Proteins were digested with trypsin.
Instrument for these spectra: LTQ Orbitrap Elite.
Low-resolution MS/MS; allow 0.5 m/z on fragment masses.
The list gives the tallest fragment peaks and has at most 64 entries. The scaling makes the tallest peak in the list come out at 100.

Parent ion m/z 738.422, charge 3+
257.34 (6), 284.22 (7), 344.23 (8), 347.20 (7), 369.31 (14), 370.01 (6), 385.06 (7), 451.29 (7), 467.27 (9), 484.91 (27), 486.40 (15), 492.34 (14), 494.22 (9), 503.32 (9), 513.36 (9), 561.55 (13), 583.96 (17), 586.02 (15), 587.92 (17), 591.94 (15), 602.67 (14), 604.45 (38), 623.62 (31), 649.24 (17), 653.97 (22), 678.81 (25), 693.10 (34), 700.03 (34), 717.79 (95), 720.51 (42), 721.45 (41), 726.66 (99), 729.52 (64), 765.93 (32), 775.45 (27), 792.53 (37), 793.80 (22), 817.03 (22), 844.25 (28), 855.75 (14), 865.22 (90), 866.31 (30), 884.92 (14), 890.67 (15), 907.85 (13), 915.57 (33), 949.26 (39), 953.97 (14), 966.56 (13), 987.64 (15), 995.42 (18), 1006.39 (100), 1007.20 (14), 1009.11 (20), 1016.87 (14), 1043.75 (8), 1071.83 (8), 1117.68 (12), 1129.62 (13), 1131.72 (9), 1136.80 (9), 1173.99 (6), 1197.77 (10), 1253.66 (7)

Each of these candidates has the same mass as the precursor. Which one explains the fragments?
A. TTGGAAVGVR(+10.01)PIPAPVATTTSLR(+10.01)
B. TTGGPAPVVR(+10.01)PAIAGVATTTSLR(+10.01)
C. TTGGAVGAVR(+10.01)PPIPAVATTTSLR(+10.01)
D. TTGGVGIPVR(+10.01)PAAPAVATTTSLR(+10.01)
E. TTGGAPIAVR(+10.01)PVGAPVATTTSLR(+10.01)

TTGGPAPVVR(+10.01)PAIAGVATTTSLR(+10.01), choice B.

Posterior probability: 95%
Ion assignments: 1006.39: y_21++, 717.79: y_14++, 865.22: y_17++, 949.26: y_19++, 915.57: y_9, 678.81: b_15++, 486.40: y_4, 586.02: y_12++, 513.36: b_11-H2O++, 467.27: b_6-H2O, 1043.75: b_11, 385.06: y_3